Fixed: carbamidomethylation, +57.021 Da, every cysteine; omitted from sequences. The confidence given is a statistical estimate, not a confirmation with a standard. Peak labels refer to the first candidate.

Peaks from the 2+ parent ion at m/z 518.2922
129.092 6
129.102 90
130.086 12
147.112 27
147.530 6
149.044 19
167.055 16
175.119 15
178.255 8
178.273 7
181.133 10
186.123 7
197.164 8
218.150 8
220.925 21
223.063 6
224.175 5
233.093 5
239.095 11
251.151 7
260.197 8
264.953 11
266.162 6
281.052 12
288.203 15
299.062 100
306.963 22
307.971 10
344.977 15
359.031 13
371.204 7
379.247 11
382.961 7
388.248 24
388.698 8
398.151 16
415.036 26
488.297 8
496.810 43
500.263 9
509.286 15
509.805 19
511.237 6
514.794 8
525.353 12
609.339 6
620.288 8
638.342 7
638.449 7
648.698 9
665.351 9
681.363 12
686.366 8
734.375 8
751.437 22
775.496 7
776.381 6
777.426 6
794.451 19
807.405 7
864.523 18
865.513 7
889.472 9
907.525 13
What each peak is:
147.112 y1+
260.197 y2+
525.353 y4+
775.496 y6+
388.248 y6++
398.151 b3+
511.237 b4+
776.381 b6+
388.698 b6++
889.472 b7+
129.102 y1-H2O+
130.086 y1-NH3+
233.093 a2+
509.286 parent-H2O++
Matches:
1. MEHIHKLK | probable
Elemental formula: C46H78N14O11S; Calculated mass: 1034.5695 Da; Error: +0.3 ppm; Backbone bonds with an ion: 5 of 7; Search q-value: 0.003; Observed mass: 1034.570 Da; Cleavage: one end was not made by the enzyme

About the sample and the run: The biological source of the sample is Mus musculus. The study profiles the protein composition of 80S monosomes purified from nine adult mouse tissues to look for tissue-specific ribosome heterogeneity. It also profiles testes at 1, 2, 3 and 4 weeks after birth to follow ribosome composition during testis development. The sample: material: kidney; time: adult; extract: 80S ribosome (monosome) proteins. Digested with trypsin. Run on Orbitrap Fusion Lumos, fragmented with HCD.